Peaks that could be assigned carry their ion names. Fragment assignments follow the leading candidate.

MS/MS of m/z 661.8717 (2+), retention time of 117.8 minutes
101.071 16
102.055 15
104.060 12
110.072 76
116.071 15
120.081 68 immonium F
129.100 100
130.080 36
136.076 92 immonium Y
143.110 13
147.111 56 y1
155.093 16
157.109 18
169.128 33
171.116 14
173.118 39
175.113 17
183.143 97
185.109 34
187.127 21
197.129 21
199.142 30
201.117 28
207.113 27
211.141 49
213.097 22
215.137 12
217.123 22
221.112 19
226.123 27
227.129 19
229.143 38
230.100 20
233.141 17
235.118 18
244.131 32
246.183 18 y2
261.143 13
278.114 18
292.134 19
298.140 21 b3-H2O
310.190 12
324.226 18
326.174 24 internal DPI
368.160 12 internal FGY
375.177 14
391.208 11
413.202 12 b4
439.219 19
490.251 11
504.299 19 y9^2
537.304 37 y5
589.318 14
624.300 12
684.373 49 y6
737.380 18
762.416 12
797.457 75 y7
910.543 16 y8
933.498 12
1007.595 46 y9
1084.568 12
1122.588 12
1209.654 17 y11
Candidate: ISDPILFGYAVK - near certain
Mods: none | Formula: C64H99N13O17 | Mass error: +0.5 ppm | Share of listed intensity explained: 32% | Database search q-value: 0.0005 | Measured neutral mass: 1321.729 Da | Order taken from the database: S2-D3, G8-A10

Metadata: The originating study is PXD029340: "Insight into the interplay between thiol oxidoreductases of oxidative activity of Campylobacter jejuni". Sample: Campylobacter jejuni subsp. jejuni 81116. Experimental condition: strain: 81116; genome: CP000814; material: cells; extract: periplasmic proteins (osmotic shock, TCA precipitation); medium: BHI with 5% fetal bovine serum; time: 16-18 h; setting: microaerobic, 37 °C. Protease used: trypsin. Acquisition was done on Q Exactive.